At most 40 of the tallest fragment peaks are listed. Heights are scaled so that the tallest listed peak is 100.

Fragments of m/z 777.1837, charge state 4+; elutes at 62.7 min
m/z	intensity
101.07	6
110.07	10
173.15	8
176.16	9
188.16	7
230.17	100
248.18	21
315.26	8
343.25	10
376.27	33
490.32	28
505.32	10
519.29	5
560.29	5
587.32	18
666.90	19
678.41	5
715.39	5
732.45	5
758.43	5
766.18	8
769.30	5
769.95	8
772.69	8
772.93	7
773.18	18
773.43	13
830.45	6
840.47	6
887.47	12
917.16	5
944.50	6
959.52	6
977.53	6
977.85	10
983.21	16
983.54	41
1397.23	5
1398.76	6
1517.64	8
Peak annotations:
mz,ion
376.27,y1+
505.32,y2+
732.45,y4+
666.90,y7++
678.41,y11+++
840.47,y15+++
343.25,b1+
587.32,b3+
715.39,b4+
944.50,b6+
887.47,b11++
315.26,a1+
772.69,parent-H2O++++
772.93,parent-NH3++++
101.07,imm. Q
230.17,whole tag
773.18,parent-NH3++++ isotope
773.43,parent-NH3++++ 2nd isotope
Proposed peptides: {"[TMT6plex]-IEDQTQEEVK[TMT6plex]DNK[TMT6plex]ENIEK[TMT6plex]": "high"}
Mods: a TMT 6/10/11-plex tag on the N-terminus, a TMT 6/10/11-plex tag on K10, a TMT 6/10/11-plex tag on K13 and a TMT 6/10/11-plex tag on K18
Elemental formula: C122[13C]16H229N29[15N]4O46
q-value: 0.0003
From protein: Secretogranin-2 (SCG2, A0A8I3NTU0)
Position in protein: 258-275
Organism: Canis lupus
Observed mass: 3104.706 Da

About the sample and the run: The sample material stems from Canis lupus familiaris. Conditions of this sample: material: cerebrospinal fluid; multiplexed groups: intervertebral disc herniation and healthy control, with pooled internal standard. Enzyme used for proteolysis: trypsin. Tandem mass spectra were obtained on Q Exactive Plus.